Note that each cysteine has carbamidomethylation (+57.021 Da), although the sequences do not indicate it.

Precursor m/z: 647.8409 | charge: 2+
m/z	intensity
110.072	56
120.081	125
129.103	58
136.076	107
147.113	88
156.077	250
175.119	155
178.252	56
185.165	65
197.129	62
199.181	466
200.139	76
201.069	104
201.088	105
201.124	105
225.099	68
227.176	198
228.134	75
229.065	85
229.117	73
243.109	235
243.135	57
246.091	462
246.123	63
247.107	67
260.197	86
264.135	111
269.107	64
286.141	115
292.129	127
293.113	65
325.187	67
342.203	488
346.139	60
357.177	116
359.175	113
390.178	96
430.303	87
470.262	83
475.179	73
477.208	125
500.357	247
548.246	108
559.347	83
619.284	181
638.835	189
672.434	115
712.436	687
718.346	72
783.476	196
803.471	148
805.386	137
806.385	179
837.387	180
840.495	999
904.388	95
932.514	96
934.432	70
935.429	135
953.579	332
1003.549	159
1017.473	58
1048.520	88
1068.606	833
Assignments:
- 147.113: y1 +K
- 260.197: y2 +L
- 430.303: y4 +GI
- 559.347: y5 +E
- 672.434: y6 +I
- 803.471: y7 +M
- 932.514: y8 +E
- 1003.549: y9 +A
- 292.129: b2 +QY
- 129.103: y1-H2O
- 346.139: b3-NH3
- 475.179: b4-NH3
- 904.388: b8-H2O
- 1017.473: b9-H2O
- 264.135: a2
- 638.835: precursor-H2O 2+
- 136.076: imm. Y
Best candidate: QYAEMIEGILK (prob. 99%)
Modifications: none
Chemical formula: C58H95N13O18S
Error: +2.6 ppm
Backbone bonds with an ion: 8 of 10
Observed mass: 1293.667 Da
Order taken from the database: Q1-Y2, G8-I9
Probably mixed in: LLDLGAPDIIVR (2+, m/z 647.89): y1 175.119, b2 227.176, b3 342.203, y4 500.357, y6 712.436, y7 783.476, y8 840.495, y9 953.579, y10 1068.606

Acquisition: The sample originates from Moorella thermoacetica ATCC 39073. Sample conditions: strain: ATCC 39073. Protease for the digest: trypsin. Spectra from Orbitrap Fusion Lumos, fragmentation method HCD.